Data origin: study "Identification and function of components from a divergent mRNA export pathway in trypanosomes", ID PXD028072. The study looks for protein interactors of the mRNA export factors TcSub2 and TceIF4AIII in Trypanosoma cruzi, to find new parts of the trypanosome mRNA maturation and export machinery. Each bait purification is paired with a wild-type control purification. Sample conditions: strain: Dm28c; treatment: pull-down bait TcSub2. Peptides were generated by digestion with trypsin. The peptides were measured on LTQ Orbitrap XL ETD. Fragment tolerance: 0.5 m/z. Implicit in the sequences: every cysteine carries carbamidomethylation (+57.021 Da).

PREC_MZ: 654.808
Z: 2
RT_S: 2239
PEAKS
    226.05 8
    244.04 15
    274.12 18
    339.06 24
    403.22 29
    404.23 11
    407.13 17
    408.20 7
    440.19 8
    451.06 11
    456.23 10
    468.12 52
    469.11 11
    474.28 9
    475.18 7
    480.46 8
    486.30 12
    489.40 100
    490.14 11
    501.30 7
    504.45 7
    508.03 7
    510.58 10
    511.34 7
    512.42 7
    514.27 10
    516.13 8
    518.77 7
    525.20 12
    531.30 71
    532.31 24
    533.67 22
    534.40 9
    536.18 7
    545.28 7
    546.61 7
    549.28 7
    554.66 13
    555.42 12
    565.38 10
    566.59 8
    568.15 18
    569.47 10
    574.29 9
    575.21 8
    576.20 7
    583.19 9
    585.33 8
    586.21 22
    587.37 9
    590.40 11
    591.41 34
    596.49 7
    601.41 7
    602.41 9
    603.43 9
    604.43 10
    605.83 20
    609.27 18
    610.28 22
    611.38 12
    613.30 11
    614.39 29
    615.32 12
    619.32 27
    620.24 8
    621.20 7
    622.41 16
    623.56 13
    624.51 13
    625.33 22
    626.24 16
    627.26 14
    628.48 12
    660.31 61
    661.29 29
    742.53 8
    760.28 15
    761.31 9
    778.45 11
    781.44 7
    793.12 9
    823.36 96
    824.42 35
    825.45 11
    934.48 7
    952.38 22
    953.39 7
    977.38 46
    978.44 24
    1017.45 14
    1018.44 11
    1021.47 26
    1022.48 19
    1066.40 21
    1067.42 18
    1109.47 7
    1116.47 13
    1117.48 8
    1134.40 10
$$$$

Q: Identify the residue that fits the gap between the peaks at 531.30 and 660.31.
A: The spacing of 129.01 matches glutamate (E), whose residue mass is 129.04.

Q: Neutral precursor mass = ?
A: Take the m/z, subtract 1.00728, multiply what remains by 2, and you get 1307.601 Da.

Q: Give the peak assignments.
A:
| m/z | ion |
|---|---|
| 226.05 | b2-NH3 |
| 274.12 | y2 |
| 339.06 | b3-H2O |
| 403.22 | y3 |
| 404.23 | y3 13C |
| 468.12 | b4-H2O |
| 486.30 | b4 |
| 514.27 | y4-NH3 |
| 531.30 | y4 |
| 532.31 | y4 13C |
| 533.67 | y8^2 |
| 590.40 | y9^2 |
| 660.31 | y5 |
| 661.29 | y5 13C |
| 760.28 | b6-H2O |
| 823.36 | y6 |
| 824.42 | y6 13C |
| 934.48 | y7-H2O |
| 952.38 | y7 |
| 953.39 | y7 13C |
| 1017.45 | b8-H2O |
| 1018.44 | b8-H2O 13C |
| 1066.40 | y8 |
| 1116.47 | b9-H2O |
| 1134.40 | b9 |

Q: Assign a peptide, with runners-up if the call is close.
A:
1) ELNEYEQEVR: 99%

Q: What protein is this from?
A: C2 domain-containing protein (TCDM_11424, V5B4V3), residues 36 to 45.

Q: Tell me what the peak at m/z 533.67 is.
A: You are looking at y8^2 at m/z 533.67, which corresponds to the last 8 residues (NEYEQEVR), charge 2+.

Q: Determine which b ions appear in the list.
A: b4 and b9.

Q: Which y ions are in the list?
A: y2, y3, y4, y5, y6, y7, y8 and y9.